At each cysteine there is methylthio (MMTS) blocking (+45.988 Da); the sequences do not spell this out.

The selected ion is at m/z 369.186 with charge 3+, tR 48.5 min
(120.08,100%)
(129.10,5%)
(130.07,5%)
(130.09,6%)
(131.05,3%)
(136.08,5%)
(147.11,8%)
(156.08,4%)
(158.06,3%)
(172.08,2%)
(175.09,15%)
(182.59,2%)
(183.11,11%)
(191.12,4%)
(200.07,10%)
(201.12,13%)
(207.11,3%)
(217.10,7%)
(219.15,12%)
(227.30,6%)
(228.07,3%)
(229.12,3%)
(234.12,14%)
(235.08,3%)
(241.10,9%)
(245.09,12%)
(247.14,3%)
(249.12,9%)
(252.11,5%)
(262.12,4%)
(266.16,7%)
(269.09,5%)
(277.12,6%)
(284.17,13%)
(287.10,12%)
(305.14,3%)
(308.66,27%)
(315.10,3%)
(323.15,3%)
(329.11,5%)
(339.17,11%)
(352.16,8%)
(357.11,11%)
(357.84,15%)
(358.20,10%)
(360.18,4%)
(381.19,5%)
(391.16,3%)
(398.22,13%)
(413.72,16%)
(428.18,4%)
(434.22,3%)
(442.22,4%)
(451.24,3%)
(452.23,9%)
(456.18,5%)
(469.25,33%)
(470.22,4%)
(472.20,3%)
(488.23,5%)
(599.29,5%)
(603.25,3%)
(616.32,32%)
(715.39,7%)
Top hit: NFEVFANHK - 99%
Molecular formula: C51H72N14O14
Cleavages seen: 7 of 8
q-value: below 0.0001
Neutral mass: 1104.536 Da
Order taken from the database: N1-F2
Identified fragments: 120.08 [imm(F)], 129.10 [y1-H2O], 130.09 [y1-NH3], 147.11 [y1], 201.12 [int. EV-CO], 219.15 [int. VF-CO], 229.12 [int. EV], 234.12 [a2], 245.09 [b2-NH3], 247.14 [int. VF], 249.12 [int. FE-CO], 252.11 [int. NH], 262.12 [b2], 266.16 [y2-H2O], 277.12 [int. FE], 284.17 [y2], 308.66 [y5++], 323.15 [int. ANH], 358.20 [y6++], 381.19 [y3-NH3], 391.16 [b3], 398.22 [y3], 413.72 [y7-H2O++], 451.24 [y4-H2O], 452.23 [y4-NH3], 469.25 [y4], 470.22 [int. FANH], 599.29 [y5-NH3], 616.32 [y5], 715.39 [y6]

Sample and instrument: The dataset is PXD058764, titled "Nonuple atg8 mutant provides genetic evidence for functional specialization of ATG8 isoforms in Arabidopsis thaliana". This one is from Arabidopsis thaliana. Recorded for this sample: strain: Col-0; material: seedlings, 7-day-old; extract: streptavidin pull-down of biotinylated proteins, on-bead trypsin digest. The peptides result from digestion with trypsin. Instrument and fragmentation method: Orbitrap Exploris 480, HCD.